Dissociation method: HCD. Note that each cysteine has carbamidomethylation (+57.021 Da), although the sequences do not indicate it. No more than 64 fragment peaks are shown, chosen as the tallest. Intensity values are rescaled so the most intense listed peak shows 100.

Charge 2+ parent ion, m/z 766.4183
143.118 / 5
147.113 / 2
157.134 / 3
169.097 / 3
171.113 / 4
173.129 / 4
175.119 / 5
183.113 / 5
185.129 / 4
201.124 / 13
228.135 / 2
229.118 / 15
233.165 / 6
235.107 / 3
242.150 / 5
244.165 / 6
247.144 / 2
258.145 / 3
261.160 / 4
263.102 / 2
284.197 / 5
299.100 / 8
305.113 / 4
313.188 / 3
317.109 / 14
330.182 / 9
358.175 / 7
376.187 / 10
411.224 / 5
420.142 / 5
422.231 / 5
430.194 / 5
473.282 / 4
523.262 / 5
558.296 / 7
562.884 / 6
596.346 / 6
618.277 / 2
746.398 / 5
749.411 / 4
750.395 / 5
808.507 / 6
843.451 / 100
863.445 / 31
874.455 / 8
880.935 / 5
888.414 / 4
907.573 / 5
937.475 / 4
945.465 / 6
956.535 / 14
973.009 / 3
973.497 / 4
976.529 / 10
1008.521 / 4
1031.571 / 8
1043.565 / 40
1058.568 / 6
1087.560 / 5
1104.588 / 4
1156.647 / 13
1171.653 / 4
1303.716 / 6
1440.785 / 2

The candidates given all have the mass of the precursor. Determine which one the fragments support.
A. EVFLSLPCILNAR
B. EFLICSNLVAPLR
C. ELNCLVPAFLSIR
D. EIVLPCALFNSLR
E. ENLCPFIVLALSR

A fits best. Matched b and y ions per candidate: 11 for A, 1 for B, 1 for C, 2 for D and 2 for E.

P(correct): 99%
Matched peaks:
y1 175.119
a2 201.124
internal-LN 228.135
b2 229.118
internal-FL-CO 233.165
internal-VF 247.144
internal-FL 261.160
b3-H2O 358.175
b3 376.187
y7^2 422.231
y4 473.282
b5-H2O 558.296
y6 746.398
y7 843.451
y8 956.535
y9 1043.565
y10 1156.647
y11 1303.716